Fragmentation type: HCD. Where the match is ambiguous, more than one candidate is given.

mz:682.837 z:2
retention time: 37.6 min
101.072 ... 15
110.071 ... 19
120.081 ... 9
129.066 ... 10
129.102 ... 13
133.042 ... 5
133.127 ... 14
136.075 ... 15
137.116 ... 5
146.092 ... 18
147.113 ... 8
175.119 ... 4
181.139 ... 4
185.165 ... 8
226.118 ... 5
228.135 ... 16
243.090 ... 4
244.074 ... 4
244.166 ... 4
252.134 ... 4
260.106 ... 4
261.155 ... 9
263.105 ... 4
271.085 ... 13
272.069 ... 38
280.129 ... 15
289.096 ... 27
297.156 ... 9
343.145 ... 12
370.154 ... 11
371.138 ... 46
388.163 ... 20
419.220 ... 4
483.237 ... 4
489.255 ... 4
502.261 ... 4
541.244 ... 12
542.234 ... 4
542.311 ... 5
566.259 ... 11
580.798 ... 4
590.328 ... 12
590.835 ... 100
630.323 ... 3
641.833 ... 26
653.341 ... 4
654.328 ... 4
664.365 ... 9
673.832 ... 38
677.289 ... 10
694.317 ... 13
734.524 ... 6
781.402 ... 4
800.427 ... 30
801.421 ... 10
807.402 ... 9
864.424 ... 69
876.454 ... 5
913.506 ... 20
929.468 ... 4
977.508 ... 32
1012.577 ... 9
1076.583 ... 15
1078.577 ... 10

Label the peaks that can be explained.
[(147.113, "y1 +K"), (261.155, "y2 +N"), (419.220, "y4 +GT"), (566.259, "y5 +M[+15.9949]"), (694.317, "y6 +Q"), (807.402, "y7 +L"), (864.424, "y8 +G"), (977.508, "y9 +I"), (489.255, "y9++"), (1076.583, "y10 +V"), (289.096, "b2 +QC[+57.0215]"), (388.163, "b3 +V"), (129.102, "y1-H2O"), (502.261, "y5-CH4SO"), (630.323, "y6-CH4SO"), (677.289, "y6-NH3"), (800.427, "y8-CH4SO"), (913.506, "y9-CH4SO"), (1012.577, "y10-CH4SO"), (271.085, "b2-H2O"), (272.069, "b2-NH3"), (370.154, "b3-H2O"), (371.138, "b3-NH3"), (483.237, "b4-H2O"), (541.244, "b5-NH3"), (653.341, "b6-H2O"), (654.328, "b6-NH3"), (781.402, "b7-H2O"), (101.072, "a1"), (673.832, "p-H2O++"), (260.106, "internal-C[+57.0215]V"), (133.042, "C(cam) immonium")]

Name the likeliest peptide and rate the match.
QC[+57.0215]VIGLQM[+15.9949]GTNK
Conf.: 99%

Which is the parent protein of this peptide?
Calponin-2 (CNN2, Q99439), residues 163 to 174.

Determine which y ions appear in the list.
y1, y2, y4, y5, y6, y7, y8, y9 and y10.

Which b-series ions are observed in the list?
b2 and b3.